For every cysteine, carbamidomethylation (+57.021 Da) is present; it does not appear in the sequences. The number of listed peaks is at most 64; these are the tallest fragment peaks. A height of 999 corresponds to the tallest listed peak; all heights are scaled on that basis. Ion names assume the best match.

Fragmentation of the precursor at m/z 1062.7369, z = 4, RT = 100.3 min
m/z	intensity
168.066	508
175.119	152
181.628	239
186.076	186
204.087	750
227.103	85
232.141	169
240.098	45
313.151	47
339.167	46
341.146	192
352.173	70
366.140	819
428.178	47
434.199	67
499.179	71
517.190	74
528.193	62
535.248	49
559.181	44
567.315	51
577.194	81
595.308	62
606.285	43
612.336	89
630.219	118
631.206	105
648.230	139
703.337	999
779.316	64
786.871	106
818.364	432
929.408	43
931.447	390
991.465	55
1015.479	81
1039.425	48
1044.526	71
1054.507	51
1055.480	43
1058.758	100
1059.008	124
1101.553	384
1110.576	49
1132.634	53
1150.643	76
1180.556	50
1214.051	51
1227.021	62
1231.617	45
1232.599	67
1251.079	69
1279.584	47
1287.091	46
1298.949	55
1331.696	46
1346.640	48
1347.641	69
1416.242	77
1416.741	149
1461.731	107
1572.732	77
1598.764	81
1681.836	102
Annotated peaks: 175.119: y1 | 227.103: internal PE | 232.141: y2 | 313.151: internal QPS | 341.146: internal PEN | 352.173: y7 2+ | 428.178: internal SPEN | 434.199: y4 | 535.248: y5 | 559.181: b5-H2O | 577.194: b5 | 606.285: y6 | 630.219: b6-H2O | 631.206: b6-NH3 | 648.230: b6 | 703.337: y7 | 786.871: y15 2+ | 818.364: y8 | 929.408: b9 | 931.447: y9 | 1044.526: y10 | 1101.553: y11 | 1232.599: y12 | 1346.640: y13 | 1347.641: y13 isotope | 1572.732: y15
Shortlist:
1) MDDNTAPAICQPSAGVHIVMPGYYSPENMGLLDPATSDGR | probable
Mods: only the fixed ones | Calculated mass: 4246.9068 Da | Intensity explained: 46% | Bonds covered: 16 of 39 | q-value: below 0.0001 | Taxon: Cricetulus griseus | Order not fixed by the main ion series: M1-T5, P7-I9, C10-S25, P26-E27, S37-D38

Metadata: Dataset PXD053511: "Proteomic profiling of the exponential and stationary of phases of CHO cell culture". The sample under study is from Cricetulus griseus. Conditions of this sample: strain: CHO-K1GS (non-antibody producing); material: cell pellet; medium: CD FortiCHO with 4 mM L-glutamine; treatment: cycloheximide before harvest; dose: 100 µg/ml for 5 min; time: 96 h (exponential phase). Digest: trypsin. Instrument: Orbitrap Eclipse (fragmentation by HCD).